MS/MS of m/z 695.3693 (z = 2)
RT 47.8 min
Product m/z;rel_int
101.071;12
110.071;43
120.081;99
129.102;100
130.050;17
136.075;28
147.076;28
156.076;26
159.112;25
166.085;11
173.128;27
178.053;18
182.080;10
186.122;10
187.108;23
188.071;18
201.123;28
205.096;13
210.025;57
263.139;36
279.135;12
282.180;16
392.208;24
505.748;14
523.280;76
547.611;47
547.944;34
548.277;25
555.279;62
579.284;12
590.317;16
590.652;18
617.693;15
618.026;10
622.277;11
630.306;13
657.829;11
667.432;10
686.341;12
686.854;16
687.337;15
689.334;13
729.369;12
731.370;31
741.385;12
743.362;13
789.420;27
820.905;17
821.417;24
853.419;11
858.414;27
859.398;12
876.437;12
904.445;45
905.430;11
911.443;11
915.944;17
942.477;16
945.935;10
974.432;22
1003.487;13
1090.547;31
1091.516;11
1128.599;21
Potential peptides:
#1 LSVSVDGTQRTVQ 0.90
PTMs: none
Chemical formula: C57H100N18O22
Precursor mass error: -1.4 ppm
Source protein: Propionyl-CoA carboxylase alpha chain, mitochondrial (PCCA, P05165)
Position in protein: 603-615
Species: Homo sapiens
Cleavage: one end was not made by the enzyme
Stretches of unproven order: L1-S2, S4-V5, G7-V12
Assignments: 101.07 = imm(Q); 130.05 = y1-NH3; 147.08 = y1; 173.13 = a2; 201.12 = b2; 282.18 = b3-H2O; 686.85 = parent-NH3^2+; 789.42 = y7; 904.45 = y8; 1090.55 = y10

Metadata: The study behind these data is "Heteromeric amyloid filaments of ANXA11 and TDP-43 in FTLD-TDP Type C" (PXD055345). Organism(s): Homo sapiens. The sample: material: prefrontal cortex, sarkosyl-insoluble filament extract; clinical group: FTLD-TDP type C; extract: sarkosyl-insoluble, chymotrypsin digest; fraction: 3. Enzyme used for proteolysis: chymotrypsin. Mass spectrometer: Q Exactive Plus. Fragmentation method: HCD.